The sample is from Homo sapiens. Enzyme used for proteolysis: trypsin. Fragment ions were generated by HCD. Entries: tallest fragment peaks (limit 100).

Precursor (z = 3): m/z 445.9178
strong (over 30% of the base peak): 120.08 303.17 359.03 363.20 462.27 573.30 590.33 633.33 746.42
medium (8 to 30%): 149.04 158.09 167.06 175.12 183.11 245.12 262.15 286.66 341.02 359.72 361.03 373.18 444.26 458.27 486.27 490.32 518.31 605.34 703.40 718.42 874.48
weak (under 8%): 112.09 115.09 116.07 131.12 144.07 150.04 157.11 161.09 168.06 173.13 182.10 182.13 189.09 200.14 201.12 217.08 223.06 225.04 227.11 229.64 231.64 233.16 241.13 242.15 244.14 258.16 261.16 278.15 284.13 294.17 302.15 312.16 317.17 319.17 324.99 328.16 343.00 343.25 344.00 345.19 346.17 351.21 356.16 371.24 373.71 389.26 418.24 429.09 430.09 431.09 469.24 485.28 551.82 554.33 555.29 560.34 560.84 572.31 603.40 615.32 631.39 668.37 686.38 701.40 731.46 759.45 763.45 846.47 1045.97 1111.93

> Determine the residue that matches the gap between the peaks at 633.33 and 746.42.
Subtraction gives 113.09, which matches the residue mass of leucine or isoleucine (L/I) (113.08).

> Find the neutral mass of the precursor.
1334.732 Da, calculated as (m/z − 1.00728) × 3.

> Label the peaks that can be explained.
y1 +R: 175.12
y2 +S: 262.15
y3 +T: 363.20
y3(2+): 182.10
y4 +V: 462.27
y4(2+): 231.64
y5 +Q: 590.33
y6 +L: 703.40
y9(2+) +RIF: 560.34
b2 +DT: 217.08
b3 +R: 373.18
b4 +I: 486.27
b5 +F: 633.33
b5(2+): 317.17
b6 +L: 746.42
b6(2+): 373.71
b7 +Q: 874.48
y1-18: 157.11
y1-17: 158.09
y2-18: 244.14
y2-17: 245.12
y3-17: 346.17
y4-18: 444.26
y5-18: 572.31
y5-17: 573.30
y5-18(2+): 286.66
y6-17: 686.38
y9-17(2+): 551.82
b3-17: 356.16
b4-17: 469.24
b5-18: 615.32
a2: 189.09
a3: 345.19
a4: 458.27
a5: 605.34
a6: 718.42
precursor(2+): 668.37
internal-VT-28: 173.13
internal-VT-18: 183.11
internal-VT: 201.12
internal-IF-28: 233.16
internal-LQ: 242.15
internal-TR: 258.16
internal-IF: 261.16
internal-TRI: 371.24
internal-TRIF: 518.31
immonium R-17: 112.09
immonium F: 120.08

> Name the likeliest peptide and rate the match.
DTRIFLQVTSR
Certainty: 99%